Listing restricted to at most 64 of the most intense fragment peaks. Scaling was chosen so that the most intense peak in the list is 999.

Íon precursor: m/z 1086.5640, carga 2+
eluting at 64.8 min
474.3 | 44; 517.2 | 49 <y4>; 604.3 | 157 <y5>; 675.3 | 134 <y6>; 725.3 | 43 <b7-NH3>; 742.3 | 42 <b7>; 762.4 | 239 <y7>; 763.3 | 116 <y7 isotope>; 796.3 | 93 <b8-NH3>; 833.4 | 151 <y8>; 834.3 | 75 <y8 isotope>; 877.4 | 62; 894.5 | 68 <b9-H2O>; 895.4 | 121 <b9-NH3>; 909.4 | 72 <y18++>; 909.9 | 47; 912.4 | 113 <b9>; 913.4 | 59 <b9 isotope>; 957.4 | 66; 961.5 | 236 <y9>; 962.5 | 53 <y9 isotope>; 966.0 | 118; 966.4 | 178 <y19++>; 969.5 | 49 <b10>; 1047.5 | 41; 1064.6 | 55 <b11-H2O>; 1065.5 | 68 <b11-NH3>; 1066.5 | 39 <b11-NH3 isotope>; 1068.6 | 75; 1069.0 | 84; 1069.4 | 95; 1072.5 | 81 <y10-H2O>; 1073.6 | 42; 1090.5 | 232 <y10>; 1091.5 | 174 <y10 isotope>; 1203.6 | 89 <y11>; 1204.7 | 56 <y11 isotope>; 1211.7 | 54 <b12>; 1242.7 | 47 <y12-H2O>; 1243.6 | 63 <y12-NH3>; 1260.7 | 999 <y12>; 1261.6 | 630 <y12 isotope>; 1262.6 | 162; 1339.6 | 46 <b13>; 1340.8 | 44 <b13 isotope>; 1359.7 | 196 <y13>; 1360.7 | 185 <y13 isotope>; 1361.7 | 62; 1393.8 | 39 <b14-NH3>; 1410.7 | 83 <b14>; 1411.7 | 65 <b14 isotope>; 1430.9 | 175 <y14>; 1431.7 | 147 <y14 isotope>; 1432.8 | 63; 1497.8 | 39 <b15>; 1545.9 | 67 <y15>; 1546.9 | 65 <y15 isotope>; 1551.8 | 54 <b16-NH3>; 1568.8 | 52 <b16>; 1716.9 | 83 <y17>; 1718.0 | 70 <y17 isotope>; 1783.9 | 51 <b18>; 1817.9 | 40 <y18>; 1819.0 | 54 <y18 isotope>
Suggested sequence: LQLTGNDAVGIEQASASQTIR (confidence 99%)
Calculated mass: 2171.1182 Da
Precursor mass error: -2.2 ppm
Explained intensity: 87%
Observed mass: 2171.113 Da

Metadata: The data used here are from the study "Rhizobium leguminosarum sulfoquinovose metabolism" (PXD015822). This one is from Rhizobium cf. leguminosarum. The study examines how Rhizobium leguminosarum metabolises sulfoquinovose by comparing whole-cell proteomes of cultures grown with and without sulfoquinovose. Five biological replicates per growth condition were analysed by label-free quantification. Experimental condition: material: whole cell lysate; treatment: sulfoquinovose. enzyme=trypsin. Instrument used: LTQ Orbitrap Elite. Fragmentation used: CID. Fragment tolerance: 0.5 m/z.